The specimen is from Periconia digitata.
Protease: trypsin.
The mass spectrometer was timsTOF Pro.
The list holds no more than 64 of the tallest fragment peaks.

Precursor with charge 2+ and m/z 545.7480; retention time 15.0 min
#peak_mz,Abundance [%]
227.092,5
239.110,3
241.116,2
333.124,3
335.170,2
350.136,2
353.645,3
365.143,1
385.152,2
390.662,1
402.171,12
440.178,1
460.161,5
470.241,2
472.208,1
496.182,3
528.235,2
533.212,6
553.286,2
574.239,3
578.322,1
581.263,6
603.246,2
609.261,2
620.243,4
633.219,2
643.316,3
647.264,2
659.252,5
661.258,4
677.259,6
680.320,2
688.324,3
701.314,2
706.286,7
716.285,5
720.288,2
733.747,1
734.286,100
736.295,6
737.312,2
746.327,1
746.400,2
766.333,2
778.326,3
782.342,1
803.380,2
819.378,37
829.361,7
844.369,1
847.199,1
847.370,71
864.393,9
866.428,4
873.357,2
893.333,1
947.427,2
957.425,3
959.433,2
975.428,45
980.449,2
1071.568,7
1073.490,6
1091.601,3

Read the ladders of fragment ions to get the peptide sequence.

Precursor m/z = 545.7480, charge = 2+, neutral mass = 1089.481 Da.

b ladder, read from the N-terminal end, beginning with a proton (1.007):
b2 239.110: +238.103 = a gap that may be H + T (this step gives no order)
b3 402.171: +163.061 = Y
b4 533.212: +131.041 = M
b5 620.243: +87.031 = S
b6 677.259: +57.016 = G
b7 734.286: +57.027 = G
b8 847.370: +113.084 = L/I
b9 975.428: +128.058 = Q
Taking water and the last b ion from MH+ leaves 97.05 = P

These steps get as far as [gap 238.103]YMSGGLQP, leaving the gaps open. Read L as L or I.

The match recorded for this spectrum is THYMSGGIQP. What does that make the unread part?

The gap of 238.103 is TH, calculated 238.107.
Calculated mass 1089.491 Da; observed 1089.481 Da.

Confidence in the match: 0.99
Fragment assignments:
m/z 239.110: b2
m/z 402.171: b3
m/z 533.212: b4
m/z 620.243: b5
m/z 659.252: b6-H2O
m/z 677.259: b6
m/z 706.286: a7
m/z 716.285: b7-H2O
m/z 734.286: b7
m/z 819.378: a8
m/z 829.361: b8-H2O
m/z 847.370: b8
m/z 947.427: a9
m/z 957.425: b9-H2O
m/z 975.428: b9